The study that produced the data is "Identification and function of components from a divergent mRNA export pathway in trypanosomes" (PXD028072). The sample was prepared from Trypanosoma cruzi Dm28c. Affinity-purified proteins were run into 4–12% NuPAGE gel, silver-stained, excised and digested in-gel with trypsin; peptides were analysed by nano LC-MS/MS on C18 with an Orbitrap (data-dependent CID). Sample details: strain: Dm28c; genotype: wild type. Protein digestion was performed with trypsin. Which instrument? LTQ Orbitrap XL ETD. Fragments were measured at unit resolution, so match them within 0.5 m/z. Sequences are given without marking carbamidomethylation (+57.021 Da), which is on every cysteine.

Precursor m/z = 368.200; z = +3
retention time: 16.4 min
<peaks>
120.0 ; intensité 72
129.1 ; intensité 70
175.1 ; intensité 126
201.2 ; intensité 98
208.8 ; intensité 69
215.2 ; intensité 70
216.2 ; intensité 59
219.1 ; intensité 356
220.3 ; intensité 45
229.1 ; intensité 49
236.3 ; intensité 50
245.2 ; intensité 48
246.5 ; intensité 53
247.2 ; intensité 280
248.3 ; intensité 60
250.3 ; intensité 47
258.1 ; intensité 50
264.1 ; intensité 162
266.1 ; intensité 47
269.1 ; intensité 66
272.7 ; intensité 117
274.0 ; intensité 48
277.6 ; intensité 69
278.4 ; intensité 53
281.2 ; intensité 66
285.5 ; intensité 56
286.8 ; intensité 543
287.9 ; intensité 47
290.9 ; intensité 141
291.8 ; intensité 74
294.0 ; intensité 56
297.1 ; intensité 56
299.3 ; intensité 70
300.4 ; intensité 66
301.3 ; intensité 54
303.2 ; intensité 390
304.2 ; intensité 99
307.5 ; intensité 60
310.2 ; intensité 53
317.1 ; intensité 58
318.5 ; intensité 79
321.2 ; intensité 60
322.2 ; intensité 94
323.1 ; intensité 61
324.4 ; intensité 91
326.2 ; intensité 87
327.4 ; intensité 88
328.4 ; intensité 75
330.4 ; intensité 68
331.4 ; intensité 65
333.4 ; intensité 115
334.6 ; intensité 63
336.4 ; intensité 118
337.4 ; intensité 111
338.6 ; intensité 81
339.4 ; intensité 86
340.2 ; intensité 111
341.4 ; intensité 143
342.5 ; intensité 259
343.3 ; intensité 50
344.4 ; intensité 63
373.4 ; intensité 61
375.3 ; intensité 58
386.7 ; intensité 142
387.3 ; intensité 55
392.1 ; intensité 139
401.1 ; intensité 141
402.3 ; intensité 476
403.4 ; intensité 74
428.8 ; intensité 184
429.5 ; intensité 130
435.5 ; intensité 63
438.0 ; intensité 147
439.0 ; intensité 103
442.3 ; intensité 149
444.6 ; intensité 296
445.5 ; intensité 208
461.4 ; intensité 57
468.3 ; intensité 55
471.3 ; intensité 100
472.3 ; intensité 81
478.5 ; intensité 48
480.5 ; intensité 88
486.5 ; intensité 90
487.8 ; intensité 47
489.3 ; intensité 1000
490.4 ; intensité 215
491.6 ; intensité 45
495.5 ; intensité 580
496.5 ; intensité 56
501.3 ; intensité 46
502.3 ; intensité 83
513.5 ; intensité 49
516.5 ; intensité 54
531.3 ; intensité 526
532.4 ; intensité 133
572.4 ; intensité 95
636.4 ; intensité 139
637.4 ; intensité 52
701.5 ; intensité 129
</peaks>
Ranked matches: {"SKDLQEVQR": "near certain, 98%"}
PTMs: none | Chemical formula: C45H79N15O17 | Matched intensity: 24% | Bonds covered: 6 of 8 | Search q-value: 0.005 | Species: Trypanosoma cruzi | Order taken from the database: S1-K2, L4-Q5
Explained peaks:
b5²⁺	286.8
y4	531.3
y3	402.3
y2	303.2
y7²⁺	444.6
y6²⁺	386.7
y4 M+1	532.4
b6	701.5
y1	175.1
b5	572.4
y3 M+1	403.4